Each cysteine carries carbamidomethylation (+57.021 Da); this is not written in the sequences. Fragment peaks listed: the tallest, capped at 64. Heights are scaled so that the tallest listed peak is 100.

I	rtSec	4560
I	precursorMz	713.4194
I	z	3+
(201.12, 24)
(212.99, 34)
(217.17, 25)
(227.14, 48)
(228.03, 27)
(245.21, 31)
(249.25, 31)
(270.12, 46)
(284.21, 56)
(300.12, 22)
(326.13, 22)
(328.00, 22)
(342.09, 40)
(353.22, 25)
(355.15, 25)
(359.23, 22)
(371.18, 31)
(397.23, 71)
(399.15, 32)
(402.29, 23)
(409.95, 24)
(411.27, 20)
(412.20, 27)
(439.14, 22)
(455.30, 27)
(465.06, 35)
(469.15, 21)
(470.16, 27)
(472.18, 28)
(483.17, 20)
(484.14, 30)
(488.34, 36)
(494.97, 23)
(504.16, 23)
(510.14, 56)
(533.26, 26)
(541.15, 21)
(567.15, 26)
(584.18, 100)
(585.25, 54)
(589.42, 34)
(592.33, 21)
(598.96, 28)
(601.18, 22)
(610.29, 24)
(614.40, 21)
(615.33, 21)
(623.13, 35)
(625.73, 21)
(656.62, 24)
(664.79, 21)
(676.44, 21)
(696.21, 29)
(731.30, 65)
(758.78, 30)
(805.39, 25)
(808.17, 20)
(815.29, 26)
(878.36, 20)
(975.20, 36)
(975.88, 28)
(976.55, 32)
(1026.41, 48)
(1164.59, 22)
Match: LIGLLLPDITNPFFPQLAR - firm, 99%
Molecular formula: C103H164N24O25; Theoretical neutral mass: 2137.2299 Da; Share of listed intensity explained: 34%; Neutral mass: 2137.236 Da; Order taken from the database: P7-N11, P15-Q16, L17-R19
Peak assignments:
m/z 227.14: b2
m/z 284.21: b3
m/z 359.23: y3
m/z 397.23: b4
m/z 469.15: y4-H2O
m/z 470.16: y4-NH3
m/z 488.34: y8²⁺
m/z 510.14: b5
m/z 567.15: y5-NH3
m/z 584.18: y5
m/z 623.13: b6
m/z 731.30: y6
m/z 758.78: y13²⁺
m/z 815.29: y14²⁺
m/z 878.36: y7
m/z 975.20: y8

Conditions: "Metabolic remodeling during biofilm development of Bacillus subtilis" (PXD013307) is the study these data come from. The sample was obtained from Bacillus subtilis subsp. subtilis NCIB 3610 = ATCC 6051 = DSM 10. Recorded for this sample: strain: NCIB 3610; material: pellicle biofilm cells; time: 28 h. The digesting enzyme was trypsin. MS2 fragmentation method: HCD. MS2 resolution: low (0.5 m/z tolerance).